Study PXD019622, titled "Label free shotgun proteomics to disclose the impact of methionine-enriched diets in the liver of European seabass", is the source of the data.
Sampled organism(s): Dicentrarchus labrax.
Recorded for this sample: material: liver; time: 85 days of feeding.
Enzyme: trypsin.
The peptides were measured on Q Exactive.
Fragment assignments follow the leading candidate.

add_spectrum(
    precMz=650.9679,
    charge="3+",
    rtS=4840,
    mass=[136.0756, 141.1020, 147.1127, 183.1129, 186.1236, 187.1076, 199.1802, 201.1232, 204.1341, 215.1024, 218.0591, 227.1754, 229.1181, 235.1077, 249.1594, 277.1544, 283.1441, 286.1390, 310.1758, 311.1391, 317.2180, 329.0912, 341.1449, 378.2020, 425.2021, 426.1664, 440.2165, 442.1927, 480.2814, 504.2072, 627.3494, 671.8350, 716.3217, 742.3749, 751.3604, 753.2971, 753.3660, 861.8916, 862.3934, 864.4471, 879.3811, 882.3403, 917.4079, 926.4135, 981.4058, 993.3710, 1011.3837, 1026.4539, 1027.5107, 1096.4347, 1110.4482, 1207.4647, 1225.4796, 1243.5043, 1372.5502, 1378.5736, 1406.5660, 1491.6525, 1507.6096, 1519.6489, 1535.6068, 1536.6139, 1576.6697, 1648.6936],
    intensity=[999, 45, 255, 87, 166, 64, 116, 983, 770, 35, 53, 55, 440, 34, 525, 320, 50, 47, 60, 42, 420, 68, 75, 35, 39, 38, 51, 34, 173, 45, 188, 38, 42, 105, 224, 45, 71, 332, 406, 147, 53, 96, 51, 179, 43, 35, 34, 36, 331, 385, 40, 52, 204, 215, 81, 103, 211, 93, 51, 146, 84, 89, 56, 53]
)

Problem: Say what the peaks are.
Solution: 147.11: y1, 204.13: y2, 317.22: y3, 480.28: y4, 627.35: y5, 742.37: y6, 671.84: y11 2+, 753.37: y12 2+, 861.89: y14 2+, 926.41: y15 2+, 229.12: b2, 286.14: b3, 981.41: b8, 1110.45: b9, 186.12: y2-H2O, 187.11: y2-NH3, 917.41: y15-H2O 2+, 201.12: a2, 215.10: internal-VD, 218.06: internal-GC(+57.02), 249.16: internal-YL-CO, 277.15: internal-YL, 283.14: internal-FY-CO, 311.14: internal-FY, 426.17: internal-DFY, 136.08: immonium Y, 862.39: y14 2+ isotope

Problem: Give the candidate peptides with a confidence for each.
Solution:
- VEGC(+57.02)YTRDEVDFYLGK (confidence 99%)

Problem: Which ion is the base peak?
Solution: m/z 136.0756 is assigned as immonium Y, that is, the immonium ion of tyrosine.

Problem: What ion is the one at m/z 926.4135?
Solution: m/z: 926.4135 | Ion: y15 2+ | Description: the last 15 residues (EGCYTRDEVDFYLGK), charge 2+

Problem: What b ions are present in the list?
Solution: b2, b3, b8 and b9.